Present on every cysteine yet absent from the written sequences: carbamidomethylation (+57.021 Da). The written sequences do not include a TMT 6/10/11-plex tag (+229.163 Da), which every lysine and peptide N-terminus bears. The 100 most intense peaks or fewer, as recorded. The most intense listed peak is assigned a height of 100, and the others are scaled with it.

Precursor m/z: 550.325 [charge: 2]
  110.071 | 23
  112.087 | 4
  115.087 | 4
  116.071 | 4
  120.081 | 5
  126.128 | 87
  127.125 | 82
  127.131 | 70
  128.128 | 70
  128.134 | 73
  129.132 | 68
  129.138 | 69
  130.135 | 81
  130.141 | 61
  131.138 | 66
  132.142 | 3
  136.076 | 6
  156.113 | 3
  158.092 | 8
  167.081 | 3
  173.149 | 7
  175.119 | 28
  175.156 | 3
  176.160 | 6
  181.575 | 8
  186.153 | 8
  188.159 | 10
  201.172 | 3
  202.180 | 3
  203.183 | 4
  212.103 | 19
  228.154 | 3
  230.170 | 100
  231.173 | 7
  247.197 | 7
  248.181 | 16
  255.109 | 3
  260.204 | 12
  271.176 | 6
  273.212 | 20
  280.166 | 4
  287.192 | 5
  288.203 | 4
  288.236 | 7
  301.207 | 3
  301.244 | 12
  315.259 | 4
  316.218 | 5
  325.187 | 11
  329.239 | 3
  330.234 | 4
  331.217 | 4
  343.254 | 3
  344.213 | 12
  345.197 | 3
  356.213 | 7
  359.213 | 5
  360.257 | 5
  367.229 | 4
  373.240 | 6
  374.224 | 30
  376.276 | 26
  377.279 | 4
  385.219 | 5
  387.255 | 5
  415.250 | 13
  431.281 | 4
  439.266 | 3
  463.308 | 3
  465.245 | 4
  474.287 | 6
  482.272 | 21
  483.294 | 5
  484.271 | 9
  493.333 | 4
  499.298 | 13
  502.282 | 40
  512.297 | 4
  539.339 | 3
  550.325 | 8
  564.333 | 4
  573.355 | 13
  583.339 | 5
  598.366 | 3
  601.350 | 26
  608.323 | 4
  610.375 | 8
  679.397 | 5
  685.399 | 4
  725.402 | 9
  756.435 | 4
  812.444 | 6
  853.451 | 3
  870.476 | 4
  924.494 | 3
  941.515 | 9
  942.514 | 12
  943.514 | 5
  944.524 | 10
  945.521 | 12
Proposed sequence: NASVPNLR (0.99)
Modifications: only the fixed ones; Chemical formula: C44[13C]4H83N14[15N]O14; Cleavages seen: 6 of 7; Source protein: Mitochondrial fission regulator 1-like (Mtfr1l, Q9CWE0)
Fragment matches:
ion	m/z
imm R-NH3	112.087
tag reporter	126.128
tag reporter	127.125
tag reporter	127.131
tag reporter	128.128
tag reporter	128.134
tag reporter	129.132
tag reporter	129.138
tag reporter	130.135
tag reporter	130.141
tag reporter	131.138
tag reporter isotope	132.142
y1-NH3	158.092
y1	175.119
cleaved tag	230.170
cleaved tag isotope	231.173
y2-NH3	271.176
y2	288.203
a1	316.218
int(PNL)	325.187
b1	344.213
y3-NH3	385.219
a2	387.255
b2	415.250
a3	474.287
y4-NH3	482.272
b3-H2O	484.271
y4	499.298
b3	502.282
p²⁺	550.325
a4	573.355
b4-H2O	583.339
y5	598.366
b4	601.350
y6	685.399
y7	756.435
b6	812.444

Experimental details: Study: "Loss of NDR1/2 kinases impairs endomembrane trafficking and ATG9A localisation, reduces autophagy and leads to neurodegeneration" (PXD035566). The material is from Mus musculus. The study asks how loss of the kinases NDR1 and NDR2 in neurons affects brain proteostasis, endocytosis and autophagy. Hippocampi from five neuron-specific Ndr1/2 double knockout mice and five control littermates at postnatal day 20 were TMT 10-plex labelled and analysed for total proteome and phosphoproteome. Only two runs are deposited: one high-pH fraction of the total proteome acquired with two fragmentation methods. Sample conditions: strain: C57BL/6J background; material: hippocampus; time: postnatal day 20; extract: total proteome (phospho-enrichment flow-through), high-pH reversed-phase fraction; tmt mix: 5 control and 5 Ndr1/2 double knockout hippocampi; fraction: high-pH fraction 4. Proteolytic enzyme: trypsin. Precursors were fragmented using HCD; instrument: Orbitrap Eclipse.